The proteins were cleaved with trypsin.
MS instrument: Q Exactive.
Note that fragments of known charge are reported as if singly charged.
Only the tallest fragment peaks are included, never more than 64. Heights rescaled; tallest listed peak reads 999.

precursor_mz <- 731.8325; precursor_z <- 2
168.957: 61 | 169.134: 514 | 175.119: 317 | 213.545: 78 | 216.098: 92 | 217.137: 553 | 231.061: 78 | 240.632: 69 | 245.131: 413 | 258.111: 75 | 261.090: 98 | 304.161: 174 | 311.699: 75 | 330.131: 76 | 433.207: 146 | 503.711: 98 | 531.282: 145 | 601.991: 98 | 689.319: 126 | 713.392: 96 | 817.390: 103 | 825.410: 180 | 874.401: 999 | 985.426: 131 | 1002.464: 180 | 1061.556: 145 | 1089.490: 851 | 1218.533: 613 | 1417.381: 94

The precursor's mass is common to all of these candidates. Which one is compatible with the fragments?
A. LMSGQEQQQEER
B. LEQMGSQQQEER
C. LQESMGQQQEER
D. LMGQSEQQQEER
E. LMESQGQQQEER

The peptide is LMESQGQQQEER (E). Matched b and y fragment ions: 7 for A, 5 for B, 6 for C, 7 for D and 9 for E.

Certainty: very strong
Peak labels: 175.12 -> y1 | 216.10 -> int(SQ) | 217.14 -> a2 | 245.13 -> b2 | 258.11 -> int(QE) | 261.09 -> int(ME) | 304.16 -> y2 | 433.21 -> y3 | 689.32 -> y5 | 874.40 -> y7 | 985.43 -> y8-17 | 1002.46 -> y8 | 1089.49 -> y9 | 1218.53 -> y10